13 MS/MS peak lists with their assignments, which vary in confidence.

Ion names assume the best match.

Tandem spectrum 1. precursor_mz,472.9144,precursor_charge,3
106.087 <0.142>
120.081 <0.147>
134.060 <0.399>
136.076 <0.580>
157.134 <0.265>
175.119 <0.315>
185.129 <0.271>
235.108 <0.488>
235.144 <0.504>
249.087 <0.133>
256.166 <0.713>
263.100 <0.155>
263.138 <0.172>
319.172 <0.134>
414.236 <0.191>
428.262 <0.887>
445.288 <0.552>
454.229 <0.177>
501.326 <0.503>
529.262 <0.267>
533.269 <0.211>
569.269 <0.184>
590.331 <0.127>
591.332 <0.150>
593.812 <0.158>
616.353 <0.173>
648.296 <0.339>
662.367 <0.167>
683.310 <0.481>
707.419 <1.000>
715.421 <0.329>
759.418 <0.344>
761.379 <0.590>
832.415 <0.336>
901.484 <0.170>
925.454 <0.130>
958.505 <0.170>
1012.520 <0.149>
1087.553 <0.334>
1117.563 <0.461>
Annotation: no assignments
Match: unidentified

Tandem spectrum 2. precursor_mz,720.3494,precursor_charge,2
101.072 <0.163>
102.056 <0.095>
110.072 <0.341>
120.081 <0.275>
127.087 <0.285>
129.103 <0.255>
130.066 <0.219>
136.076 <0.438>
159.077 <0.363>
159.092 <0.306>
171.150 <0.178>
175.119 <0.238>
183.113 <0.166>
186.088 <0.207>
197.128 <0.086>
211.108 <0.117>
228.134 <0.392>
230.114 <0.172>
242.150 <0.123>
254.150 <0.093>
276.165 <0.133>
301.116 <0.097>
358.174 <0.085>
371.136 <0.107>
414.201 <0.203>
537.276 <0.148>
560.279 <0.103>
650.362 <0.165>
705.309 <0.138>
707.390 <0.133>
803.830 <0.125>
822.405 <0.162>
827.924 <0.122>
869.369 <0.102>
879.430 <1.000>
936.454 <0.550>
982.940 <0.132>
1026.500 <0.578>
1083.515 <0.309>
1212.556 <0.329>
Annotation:
175.119  y1 +R
537.276  y4 +SQF
650.362  y5 +I
822.405  y7 +GD
879.430  y8 +G
1026.500  y9 +F
1212.556  y10 +E[Carbamidomethyl]
228.134  b2 +LN
414.201  b3 +E[Carbamidomethyl]
211.108  b2-NH3
101.072  imm. Q
120.081  imm. F
Match: LNE[Carbamidomethyl]FGGDISQFR - 70%

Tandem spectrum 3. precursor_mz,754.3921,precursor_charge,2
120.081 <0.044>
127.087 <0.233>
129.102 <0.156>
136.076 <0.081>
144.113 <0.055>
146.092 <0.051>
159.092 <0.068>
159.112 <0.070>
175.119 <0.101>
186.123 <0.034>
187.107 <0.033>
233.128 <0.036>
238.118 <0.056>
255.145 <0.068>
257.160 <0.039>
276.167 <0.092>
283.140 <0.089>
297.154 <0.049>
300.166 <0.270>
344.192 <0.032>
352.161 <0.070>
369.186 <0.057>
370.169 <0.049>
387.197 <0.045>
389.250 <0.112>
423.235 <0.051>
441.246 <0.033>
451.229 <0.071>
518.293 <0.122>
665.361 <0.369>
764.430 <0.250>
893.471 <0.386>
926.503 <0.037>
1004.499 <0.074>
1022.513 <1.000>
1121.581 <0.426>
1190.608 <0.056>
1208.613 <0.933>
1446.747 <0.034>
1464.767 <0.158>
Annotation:
175.119  y1 +R
276.167  y2 +T
389.250  y3 +L
518.293  y4 +E
665.361  y5 +F
764.430  y6 +V
893.471  y7 +E
1022.513  y8 +E
1121.581  y9 +V
1208.613  y10 +S
300.166  b3 +AGK[Carbamyl]
387.197  b4 +S
1004.499  y8-H2O
1190.608  y10-H2O
283.140  b3-NH3
369.186  b4-H2O
370.169  b4-NH3
159.112  int SV-CO
187.107  int SV
120.081  imm. F
Match: AGK[Carbamyl]SVEEVFELTR - 90%
PTMs: carbamylation on K3; Source protein: Carbamoyl phosphate synthase large chain (carB, P38100); Taxon: Pseudomonas aeruginosa; Residues the ladder does not order: A1-K3

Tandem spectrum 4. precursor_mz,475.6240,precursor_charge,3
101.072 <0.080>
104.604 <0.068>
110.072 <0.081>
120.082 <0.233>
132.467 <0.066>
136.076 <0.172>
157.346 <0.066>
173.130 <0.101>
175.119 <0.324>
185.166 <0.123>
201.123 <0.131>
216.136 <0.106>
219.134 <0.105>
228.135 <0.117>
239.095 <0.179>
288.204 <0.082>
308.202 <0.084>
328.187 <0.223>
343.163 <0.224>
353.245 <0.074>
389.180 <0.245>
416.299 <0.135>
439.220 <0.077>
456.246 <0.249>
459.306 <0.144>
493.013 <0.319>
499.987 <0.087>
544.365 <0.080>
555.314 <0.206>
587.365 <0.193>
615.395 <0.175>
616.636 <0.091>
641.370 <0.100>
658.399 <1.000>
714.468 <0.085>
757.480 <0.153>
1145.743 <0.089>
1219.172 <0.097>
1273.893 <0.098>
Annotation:
175.119  y1 +R
288.204  y2 +I
459.306  y3 +K[Carbamyl]
587.365  y4 +Q
658.399  y5 +A
757.480  y6 +V
228.135  b2 +VQ
343.163  b3 +D
456.246  b4 +L
555.314  b5 +V
641.370  y5-NH3
439.220  b4-NH3
328.187  int DLV
101.072  imm. Q
Match: VQDLVLVAQK[Carbamyl]IR - 90%
PTMs: carbamylation on K10; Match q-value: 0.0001; Residues the ladder does not order: V1-Q2

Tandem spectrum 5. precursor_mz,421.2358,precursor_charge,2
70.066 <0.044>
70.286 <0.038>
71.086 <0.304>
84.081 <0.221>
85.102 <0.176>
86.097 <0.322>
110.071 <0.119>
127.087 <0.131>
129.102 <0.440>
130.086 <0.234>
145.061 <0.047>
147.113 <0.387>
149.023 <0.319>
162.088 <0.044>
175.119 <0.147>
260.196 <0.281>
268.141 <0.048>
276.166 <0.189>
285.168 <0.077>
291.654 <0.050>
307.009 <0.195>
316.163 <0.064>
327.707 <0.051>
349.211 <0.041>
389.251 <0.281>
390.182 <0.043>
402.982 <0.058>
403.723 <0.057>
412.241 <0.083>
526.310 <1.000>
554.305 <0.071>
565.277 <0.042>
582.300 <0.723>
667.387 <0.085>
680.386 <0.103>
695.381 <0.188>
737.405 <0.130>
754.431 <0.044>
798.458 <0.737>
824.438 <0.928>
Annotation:
175.119  y1 +R
276.166  y2 +T
389.251  y3 +L
526.310  y4 +H
349.211  y5 2+ +K[Carbamyl]
754.431  y6 +G
145.061  b2 +SG
316.163  b3 +K[Carbamyl]
680.386  y5-NH3
737.405  y6-NH3
86.097  imm. L/I
110.071  imm. H
Match: SGK[Carbamyl]HLTR - 90%
PTMs: carbamylation on K3; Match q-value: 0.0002; Source protein: CysB (cysB, O05926); Taxon: Pseudomonas aeruginosa; Residues the ladder does not order: none

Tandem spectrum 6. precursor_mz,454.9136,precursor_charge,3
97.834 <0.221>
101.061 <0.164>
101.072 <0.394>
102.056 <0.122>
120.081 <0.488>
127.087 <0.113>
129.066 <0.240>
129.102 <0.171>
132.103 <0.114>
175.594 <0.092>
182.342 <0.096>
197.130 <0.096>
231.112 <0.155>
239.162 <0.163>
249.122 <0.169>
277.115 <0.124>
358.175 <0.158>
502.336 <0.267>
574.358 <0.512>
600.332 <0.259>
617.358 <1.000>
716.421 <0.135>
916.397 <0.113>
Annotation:
502.336  y4
617.358  y5 +D
716.421  y6 +V
129.066  b2 +GA
129.102  y1-H2O
600.332  y5-NH3
101.072  a2
358.175  int DAK[Carbamyl]
102.056  imm. E
120.081  imm. F
Match: GAEFELVDAK[Carbamyl]LK - 35%

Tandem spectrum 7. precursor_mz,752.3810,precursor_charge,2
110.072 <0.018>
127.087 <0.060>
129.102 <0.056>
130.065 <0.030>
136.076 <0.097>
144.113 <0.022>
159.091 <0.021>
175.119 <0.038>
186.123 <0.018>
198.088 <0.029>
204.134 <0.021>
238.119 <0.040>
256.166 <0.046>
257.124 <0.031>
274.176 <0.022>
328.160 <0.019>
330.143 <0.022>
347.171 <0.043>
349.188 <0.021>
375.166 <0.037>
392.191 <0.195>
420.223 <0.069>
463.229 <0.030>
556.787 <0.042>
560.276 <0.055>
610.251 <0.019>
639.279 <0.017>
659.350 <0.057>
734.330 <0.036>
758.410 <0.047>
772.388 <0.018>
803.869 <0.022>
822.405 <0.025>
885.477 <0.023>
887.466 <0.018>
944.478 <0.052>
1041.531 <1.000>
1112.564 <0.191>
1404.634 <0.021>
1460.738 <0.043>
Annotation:
175.119  y1 +R
659.350  y5
758.410  y6 +V
887.466  y7 +E
944.478  y8 +G
1041.531  y9 +P
1112.564  y10 +A
556.787  y10 2+
392.191  b3 +YGK[Carbamyl]
463.229  b4 +A
560.276  b5 +P
375.166  b3-NH3
136.076  imm. Y
Match: YGK[Carbamyl]APGEVNEQLR - 85%
PTMs: carbamylation on K3; Residues the ladder does not order: Y1-K3, N9-L12

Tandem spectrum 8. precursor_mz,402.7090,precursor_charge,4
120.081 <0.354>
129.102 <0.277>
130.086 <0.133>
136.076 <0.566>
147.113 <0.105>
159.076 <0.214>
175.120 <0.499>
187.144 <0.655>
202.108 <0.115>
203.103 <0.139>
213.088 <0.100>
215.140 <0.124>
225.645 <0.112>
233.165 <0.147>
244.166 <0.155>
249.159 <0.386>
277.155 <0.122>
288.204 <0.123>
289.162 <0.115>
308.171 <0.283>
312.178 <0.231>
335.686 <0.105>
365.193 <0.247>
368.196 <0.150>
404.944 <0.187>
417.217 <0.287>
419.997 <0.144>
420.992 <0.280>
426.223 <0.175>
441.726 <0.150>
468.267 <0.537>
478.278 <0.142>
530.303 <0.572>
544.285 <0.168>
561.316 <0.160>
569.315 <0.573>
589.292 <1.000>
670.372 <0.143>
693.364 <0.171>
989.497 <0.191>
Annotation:
175.120  y1 +R
312.178  y2 +H
468.267  y4 +GV
569.315  y5 +T
670.372  y6 +T
335.686  y6 2+
308.171  b2 +IH[Carbamidomethyl]
365.193  b3 +G
478.278  b4 +I
441.726  y8-H2O 2+
561.316  b5-H2O
Match: IH[Carbamidomethyl]GITEETTTGVHR - 60%; else [Carbamidomethyl]-IHGITEETTTGVHR - 15%
The fragments leave the site open.

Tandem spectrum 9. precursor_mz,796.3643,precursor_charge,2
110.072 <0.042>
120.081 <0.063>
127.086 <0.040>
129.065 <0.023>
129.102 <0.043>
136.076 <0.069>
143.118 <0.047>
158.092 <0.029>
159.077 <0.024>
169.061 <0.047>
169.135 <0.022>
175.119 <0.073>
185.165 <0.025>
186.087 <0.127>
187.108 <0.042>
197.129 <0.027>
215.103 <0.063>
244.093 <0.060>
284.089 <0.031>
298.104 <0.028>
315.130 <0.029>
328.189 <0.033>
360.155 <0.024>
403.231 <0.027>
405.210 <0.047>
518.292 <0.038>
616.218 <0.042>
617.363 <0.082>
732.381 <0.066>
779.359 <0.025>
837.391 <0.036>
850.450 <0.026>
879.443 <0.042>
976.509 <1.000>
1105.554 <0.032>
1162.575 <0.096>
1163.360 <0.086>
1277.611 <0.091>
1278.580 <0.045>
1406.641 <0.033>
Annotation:
175.119  y1 +R
405.210  y3 +TE
518.292  y4 +L
617.363  y5 +V
976.509  y8 +PFD
1105.554  y9 +E
1162.575  y10 +G
1277.611  y11 +N[Deamidated]
1406.641  y12 +E
186.087  b2 +AN
315.130  b3 +E
616.218  b6 +N[Deamidated]GE
169.061  b2-NH3
298.104  b3-NH3
158.092  a2
187.108  int DV-CO
215.103  int DV
244.093  int NE
328.189  int DVL
360.155  int PFD
120.081  imm. F
Match: ANEN[Deamidated]GEPFDVLTER - 99%
PTMs: deamidation on N4; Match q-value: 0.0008; Source protein: Cysteine--tRNA ligase (cysS, Q9I2U7); Taxon: Pseudomonas aeruginosa; Residues the ladder does not order: A1-N2, P7-D9, T12-E13

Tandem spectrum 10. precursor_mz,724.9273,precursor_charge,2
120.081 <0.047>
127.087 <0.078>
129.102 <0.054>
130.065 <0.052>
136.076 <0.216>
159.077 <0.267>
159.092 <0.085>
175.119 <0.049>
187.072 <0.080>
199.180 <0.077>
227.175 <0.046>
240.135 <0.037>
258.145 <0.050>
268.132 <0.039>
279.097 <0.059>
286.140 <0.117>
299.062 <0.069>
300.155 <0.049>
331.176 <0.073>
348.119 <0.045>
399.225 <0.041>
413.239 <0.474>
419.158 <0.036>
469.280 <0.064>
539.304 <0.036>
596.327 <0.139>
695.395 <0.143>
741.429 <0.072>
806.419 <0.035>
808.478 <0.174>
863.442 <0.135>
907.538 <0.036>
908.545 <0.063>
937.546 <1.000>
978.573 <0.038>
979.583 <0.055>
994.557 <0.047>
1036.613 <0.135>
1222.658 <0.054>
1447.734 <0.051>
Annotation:
175.119  y1 +R
741.429  y7
937.546  y9 +PV
469.280  y9 2+
1036.613  y10 +V
227.175  b2 +IL
413.239  b3 +E[Carbamidomethyl]
199.180  a2
258.145  int E[Carbamidomethyl]V-CO
286.140  int E[Carbamidomethyl]V
300.155  int LE[Carbamidomethyl]
399.225  int LE[Carbamidomethyl]V
Match: ILE[Carbamidomethyl]VPVGPELLGR - 40%

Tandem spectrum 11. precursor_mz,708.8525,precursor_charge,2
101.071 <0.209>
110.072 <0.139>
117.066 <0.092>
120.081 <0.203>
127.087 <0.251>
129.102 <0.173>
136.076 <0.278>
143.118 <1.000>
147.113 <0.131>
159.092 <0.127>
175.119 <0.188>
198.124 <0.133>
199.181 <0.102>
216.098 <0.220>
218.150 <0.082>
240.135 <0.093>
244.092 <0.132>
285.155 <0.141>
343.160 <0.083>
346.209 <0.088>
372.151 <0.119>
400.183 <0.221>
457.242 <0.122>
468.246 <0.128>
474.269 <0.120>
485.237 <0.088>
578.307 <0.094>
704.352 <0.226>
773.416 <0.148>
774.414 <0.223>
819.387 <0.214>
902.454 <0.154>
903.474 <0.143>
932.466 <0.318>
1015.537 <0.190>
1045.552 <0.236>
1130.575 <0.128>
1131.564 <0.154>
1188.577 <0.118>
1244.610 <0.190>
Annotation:
175.119  y1 +R
704.352  y6
819.387  y7 +D
932.466  y8 +L
1045.552  y9 +L
244.092  b2 +D[Carbamidomethyl]A
372.151  b3 +Q
485.237  b4 +L
578.307  y10-H2O 2+
216.098  a2
457.242  a4
101.071  imm. Q
Match: D[Carbamidomethyl]AQLLDTLEGER - 40%; else [Carbamidomethyl]-DAQLLDTLEGER - 30%
The fragments leave the site open.

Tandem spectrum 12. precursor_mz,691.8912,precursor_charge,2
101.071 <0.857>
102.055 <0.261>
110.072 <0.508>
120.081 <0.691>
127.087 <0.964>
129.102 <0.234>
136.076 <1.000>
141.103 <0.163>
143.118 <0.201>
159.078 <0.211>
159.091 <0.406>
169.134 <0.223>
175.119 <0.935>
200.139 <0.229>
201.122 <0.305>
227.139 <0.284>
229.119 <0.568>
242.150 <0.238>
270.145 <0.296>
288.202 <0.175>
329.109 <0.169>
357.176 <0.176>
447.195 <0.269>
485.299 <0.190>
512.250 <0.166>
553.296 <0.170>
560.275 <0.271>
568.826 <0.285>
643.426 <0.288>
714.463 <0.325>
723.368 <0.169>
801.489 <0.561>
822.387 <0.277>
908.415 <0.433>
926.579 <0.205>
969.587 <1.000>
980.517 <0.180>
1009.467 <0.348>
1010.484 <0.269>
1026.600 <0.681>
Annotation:
175.119  y1 +R
288.202  y2 +L
643.426  y5 +AK[Carbamyl]L
714.463  y6 +A
801.489  y7 +S
969.587  y9 +PA
485.299  y9 2+
1026.600  y10 +G
229.119  b2 +LD
357.176  b3 +Q
568.826  y11-H2O 2+
201.122  a2
101.071  imm. Q
Match: LDQGPASAAK[Carbamyl]LLR - 90%
PTMs: carbamylation on K10; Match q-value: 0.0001; Residues the ladder does not order: L1-D2, P5-A6, A9-L11

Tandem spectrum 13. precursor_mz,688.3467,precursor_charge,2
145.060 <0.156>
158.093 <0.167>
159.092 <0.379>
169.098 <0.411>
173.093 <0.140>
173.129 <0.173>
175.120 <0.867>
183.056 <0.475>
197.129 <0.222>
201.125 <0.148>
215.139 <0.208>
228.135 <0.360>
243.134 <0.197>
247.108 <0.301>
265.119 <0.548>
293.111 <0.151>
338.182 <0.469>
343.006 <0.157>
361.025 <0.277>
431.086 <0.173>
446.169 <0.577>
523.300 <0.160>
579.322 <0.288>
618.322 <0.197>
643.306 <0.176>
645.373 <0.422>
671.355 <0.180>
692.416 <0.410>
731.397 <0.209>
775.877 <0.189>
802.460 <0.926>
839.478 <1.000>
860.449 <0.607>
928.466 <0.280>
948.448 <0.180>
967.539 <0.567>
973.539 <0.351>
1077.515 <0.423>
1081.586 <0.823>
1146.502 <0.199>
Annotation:
175.120  y1 +R
338.182  y2 +Y
579.322  y4 +QL
692.416  y5 +L
839.478  y6 +F
967.539  y8 +GA
1081.586  y9 +N
293.111  b2 +EY
158.093  y1-NH3
446.169  b4-H2O
265.119  a2
Match: EYNGAFLQLYR via the M+2 peak - 99%
PTMs: none; Residues the ladder does not order: E1-Y2, G4-A5, Q8-L9

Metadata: The biological material was derived from Pseudomonas aeruginosa BWHPSA046. Lysate (1 mg/mL) incubated with CyC32yne 200 µM or DMSO overnight; click reaction with desthiobiotin-PEG3-azide; acetone precipitation; streptavidin enrichment; in-gel trypsin digestion; nanoLC-MS/MS on Q Exactive Plus (HCD). The protease here was trypsin. The measurements were made on Q Exactive Plus. Fragment m/z values are singly charged equivalents where a charge could be assigned, and as recorded otherwise.